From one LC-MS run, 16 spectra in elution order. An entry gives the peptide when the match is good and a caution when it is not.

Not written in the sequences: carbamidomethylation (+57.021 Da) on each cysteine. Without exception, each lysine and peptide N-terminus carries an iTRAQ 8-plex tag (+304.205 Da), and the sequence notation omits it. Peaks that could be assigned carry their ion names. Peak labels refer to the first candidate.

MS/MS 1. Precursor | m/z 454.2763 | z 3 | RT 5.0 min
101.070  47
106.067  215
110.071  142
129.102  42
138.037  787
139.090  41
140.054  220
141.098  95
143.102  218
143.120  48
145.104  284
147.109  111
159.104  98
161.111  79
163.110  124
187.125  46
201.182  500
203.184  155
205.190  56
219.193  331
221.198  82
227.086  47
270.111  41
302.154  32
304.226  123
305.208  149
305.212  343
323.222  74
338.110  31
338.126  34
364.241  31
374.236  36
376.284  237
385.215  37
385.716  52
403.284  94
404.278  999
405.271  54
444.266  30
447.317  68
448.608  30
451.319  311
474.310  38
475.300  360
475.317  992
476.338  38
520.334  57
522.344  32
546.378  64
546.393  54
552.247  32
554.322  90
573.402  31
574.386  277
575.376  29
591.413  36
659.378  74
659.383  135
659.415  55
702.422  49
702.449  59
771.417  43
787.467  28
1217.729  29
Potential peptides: none found

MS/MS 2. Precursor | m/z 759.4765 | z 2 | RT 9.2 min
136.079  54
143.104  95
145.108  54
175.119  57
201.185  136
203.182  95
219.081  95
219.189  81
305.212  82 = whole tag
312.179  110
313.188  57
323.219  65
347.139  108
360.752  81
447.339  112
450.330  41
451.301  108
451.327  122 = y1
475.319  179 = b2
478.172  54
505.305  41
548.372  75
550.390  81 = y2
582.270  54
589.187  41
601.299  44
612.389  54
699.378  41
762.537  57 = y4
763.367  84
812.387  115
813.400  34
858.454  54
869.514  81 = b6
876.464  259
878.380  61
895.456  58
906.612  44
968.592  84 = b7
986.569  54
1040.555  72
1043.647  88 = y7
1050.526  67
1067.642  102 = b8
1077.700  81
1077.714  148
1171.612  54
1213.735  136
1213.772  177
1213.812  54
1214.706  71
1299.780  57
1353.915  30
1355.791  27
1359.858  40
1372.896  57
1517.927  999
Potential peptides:
  GIHSGLVVK [65%]

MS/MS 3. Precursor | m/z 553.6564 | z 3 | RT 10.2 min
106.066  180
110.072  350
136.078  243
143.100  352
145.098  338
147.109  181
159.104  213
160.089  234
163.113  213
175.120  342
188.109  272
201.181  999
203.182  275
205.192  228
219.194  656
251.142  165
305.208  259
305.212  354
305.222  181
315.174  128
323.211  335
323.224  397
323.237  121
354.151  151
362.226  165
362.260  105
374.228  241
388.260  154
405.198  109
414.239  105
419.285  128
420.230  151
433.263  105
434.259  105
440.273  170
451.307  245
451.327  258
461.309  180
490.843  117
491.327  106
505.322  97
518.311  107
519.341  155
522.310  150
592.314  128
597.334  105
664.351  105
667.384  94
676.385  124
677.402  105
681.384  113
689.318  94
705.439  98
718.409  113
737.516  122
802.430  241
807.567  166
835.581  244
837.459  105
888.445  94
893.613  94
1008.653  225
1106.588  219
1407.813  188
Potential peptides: unknown

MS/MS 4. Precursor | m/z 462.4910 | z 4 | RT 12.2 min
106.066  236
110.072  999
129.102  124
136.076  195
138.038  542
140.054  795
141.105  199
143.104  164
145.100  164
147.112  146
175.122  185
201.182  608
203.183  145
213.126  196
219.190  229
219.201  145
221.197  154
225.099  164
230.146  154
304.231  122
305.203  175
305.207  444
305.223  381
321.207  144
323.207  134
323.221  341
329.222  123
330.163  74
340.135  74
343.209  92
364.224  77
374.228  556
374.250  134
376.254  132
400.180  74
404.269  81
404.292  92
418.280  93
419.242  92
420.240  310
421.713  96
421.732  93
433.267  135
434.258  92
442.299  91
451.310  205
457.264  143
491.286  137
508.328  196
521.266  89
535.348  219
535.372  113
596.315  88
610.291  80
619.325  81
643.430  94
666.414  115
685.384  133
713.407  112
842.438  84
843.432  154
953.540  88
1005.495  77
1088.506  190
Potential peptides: no reliable match

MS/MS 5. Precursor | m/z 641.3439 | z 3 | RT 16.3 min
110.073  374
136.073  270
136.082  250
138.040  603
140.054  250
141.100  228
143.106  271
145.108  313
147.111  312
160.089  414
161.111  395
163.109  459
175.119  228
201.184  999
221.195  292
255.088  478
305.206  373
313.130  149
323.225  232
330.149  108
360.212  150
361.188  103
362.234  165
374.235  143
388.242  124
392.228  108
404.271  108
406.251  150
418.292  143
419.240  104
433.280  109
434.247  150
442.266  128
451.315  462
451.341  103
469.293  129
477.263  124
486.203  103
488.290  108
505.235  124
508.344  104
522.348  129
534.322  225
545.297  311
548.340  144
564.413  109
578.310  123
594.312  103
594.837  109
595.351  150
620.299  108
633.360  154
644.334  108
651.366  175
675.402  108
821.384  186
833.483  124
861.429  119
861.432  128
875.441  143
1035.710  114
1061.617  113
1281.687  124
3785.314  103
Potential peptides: not identified

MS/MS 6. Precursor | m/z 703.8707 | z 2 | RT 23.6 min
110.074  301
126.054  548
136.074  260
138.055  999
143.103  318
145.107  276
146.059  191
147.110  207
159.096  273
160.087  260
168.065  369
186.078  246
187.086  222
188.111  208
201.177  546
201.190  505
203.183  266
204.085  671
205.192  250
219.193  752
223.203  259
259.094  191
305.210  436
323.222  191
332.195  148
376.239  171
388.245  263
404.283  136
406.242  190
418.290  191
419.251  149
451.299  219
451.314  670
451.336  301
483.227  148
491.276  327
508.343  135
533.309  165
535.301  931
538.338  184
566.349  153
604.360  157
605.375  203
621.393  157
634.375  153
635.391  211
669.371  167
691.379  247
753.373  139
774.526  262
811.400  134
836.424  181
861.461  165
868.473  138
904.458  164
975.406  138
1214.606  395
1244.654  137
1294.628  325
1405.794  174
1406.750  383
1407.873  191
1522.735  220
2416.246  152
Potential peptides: unidentified

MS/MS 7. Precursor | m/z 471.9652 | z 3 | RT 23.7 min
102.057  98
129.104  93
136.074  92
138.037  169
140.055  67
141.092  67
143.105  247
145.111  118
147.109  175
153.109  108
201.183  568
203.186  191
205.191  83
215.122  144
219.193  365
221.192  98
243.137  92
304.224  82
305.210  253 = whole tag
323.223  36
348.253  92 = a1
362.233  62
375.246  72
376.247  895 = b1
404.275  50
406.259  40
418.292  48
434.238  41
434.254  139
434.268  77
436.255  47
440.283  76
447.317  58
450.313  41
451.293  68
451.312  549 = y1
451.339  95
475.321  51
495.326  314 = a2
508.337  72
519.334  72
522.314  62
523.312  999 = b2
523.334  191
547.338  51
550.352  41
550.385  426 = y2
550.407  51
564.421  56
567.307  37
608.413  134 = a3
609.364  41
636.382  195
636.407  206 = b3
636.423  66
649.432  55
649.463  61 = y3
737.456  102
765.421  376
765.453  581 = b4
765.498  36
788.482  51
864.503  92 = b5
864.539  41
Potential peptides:
  AFLEVVK [85%]
Formula: C53[13C]14H112N14[15N]2O16
Calculated mass: 1412.8853 Da

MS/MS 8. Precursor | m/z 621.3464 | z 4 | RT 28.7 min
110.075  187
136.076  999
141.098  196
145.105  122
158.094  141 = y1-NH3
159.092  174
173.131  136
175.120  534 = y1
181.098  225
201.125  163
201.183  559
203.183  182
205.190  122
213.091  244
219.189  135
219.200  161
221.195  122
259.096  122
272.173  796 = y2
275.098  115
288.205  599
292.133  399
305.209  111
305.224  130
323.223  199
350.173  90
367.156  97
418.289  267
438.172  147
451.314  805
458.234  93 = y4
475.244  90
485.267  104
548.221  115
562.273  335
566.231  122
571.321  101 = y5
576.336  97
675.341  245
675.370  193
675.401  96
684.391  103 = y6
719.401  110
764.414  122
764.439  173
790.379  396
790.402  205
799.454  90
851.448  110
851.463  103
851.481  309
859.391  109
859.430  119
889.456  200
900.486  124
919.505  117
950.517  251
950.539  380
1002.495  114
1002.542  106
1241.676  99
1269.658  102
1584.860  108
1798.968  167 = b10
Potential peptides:
  KRDDNISFVDLLADPR [30%]

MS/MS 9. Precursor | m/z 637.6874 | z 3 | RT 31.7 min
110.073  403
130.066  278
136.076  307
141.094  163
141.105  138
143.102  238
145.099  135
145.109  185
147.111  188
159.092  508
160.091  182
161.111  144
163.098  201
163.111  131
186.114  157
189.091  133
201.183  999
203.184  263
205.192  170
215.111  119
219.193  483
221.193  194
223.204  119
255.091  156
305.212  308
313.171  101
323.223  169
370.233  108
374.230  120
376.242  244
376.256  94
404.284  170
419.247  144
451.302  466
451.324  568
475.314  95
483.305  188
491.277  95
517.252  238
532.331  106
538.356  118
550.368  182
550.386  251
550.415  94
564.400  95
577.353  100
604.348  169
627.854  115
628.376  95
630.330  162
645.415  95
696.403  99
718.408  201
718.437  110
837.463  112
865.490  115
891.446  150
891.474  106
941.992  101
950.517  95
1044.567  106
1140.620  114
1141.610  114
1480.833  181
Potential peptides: unidentified

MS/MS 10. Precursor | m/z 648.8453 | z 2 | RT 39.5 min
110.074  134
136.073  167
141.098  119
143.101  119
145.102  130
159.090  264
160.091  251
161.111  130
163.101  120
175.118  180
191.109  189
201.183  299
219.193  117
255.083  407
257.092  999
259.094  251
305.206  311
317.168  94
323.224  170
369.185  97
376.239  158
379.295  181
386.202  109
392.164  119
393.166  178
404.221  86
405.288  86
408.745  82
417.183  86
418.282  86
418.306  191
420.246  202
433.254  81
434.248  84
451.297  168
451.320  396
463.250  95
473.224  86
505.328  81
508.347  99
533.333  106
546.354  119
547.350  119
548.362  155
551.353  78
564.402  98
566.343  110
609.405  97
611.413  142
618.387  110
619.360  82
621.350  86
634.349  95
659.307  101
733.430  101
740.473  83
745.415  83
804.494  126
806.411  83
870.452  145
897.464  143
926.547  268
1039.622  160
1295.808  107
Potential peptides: no reliable match

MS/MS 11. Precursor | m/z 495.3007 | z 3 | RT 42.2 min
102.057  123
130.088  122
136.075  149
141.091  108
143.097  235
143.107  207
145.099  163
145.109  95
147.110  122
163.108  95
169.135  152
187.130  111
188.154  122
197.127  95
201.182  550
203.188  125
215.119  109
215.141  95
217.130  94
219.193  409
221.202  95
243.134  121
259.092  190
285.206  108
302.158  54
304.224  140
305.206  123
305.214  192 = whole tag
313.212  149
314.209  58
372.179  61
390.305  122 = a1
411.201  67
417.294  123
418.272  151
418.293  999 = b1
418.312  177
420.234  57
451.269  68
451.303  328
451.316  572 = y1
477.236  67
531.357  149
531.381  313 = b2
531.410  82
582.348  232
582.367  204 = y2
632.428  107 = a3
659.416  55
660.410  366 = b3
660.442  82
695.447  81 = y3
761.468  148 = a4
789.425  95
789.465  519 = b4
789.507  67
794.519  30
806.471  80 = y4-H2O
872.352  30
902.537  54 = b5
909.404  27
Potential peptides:
  LLEELMK [90%]
Formula: C53[13C]14H118N14[15N]2O18S
Calculated mass: 1482.8941 Da

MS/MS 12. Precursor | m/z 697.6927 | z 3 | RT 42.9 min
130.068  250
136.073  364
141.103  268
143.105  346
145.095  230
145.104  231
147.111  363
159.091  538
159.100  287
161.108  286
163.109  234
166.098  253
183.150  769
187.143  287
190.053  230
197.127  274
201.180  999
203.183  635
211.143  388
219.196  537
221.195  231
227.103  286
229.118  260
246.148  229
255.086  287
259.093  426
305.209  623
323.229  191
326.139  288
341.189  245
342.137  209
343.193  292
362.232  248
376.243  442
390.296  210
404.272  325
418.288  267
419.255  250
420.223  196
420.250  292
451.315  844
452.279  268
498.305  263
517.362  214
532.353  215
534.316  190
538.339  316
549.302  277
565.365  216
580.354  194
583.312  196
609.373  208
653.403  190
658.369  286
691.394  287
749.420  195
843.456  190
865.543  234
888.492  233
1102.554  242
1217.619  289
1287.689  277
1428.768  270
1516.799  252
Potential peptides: unassigned

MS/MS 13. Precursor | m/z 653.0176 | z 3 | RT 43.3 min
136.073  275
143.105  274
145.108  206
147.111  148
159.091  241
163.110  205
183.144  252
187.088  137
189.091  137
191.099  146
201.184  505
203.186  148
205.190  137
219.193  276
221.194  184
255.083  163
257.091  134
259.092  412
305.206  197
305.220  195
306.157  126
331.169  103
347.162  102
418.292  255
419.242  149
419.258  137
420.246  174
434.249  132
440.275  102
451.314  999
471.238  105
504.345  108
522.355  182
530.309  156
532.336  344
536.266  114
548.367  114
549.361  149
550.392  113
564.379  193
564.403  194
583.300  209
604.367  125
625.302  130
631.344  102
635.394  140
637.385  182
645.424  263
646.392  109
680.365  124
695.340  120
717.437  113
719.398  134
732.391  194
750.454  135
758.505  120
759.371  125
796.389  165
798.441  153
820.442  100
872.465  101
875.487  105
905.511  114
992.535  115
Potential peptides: none found

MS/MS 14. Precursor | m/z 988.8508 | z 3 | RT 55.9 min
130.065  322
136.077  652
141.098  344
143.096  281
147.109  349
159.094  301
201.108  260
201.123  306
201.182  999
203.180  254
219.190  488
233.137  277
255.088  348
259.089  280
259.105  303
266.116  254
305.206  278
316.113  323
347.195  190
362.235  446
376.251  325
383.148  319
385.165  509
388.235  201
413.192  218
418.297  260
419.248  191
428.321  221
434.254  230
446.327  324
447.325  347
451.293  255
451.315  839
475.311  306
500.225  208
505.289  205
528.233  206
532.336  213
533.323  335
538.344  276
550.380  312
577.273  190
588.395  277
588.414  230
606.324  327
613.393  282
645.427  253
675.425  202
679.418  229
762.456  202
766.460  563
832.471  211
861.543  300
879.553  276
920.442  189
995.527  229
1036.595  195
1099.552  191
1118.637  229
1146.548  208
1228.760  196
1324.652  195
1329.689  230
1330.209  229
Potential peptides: unknown

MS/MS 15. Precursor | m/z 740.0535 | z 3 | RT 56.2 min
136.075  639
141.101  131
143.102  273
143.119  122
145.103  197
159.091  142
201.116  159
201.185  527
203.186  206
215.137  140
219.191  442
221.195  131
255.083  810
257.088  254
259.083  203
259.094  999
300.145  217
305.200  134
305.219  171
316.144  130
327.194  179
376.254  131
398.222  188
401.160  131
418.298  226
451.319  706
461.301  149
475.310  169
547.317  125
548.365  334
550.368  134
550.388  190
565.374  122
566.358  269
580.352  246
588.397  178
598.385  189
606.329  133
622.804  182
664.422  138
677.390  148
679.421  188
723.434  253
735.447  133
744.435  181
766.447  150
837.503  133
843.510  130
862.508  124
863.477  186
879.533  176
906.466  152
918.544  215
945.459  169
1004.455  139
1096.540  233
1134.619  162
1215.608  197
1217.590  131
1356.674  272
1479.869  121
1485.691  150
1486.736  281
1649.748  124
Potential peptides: none found

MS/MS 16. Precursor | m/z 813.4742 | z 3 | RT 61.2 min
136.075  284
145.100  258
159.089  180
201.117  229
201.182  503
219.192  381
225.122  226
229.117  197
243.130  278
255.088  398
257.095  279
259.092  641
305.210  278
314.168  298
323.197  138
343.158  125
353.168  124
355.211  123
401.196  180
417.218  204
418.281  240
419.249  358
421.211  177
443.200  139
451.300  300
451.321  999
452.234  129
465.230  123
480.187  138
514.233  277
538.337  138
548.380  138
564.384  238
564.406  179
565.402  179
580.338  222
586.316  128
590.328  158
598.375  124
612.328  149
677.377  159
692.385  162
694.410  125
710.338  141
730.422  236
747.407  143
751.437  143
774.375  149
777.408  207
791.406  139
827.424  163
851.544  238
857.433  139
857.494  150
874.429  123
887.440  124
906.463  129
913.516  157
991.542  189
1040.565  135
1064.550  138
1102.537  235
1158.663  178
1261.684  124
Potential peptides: not identified

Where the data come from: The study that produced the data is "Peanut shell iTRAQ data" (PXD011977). The sample comes from Arachis hypogaea. Sample conditions: run type: fraction series; material: shell; extract: high-pH reversed-phase peptide fraction; itraq channels: mixed treatment conditions. The protease used was trypsin. MS/MS acquired on TripleTOF 5600.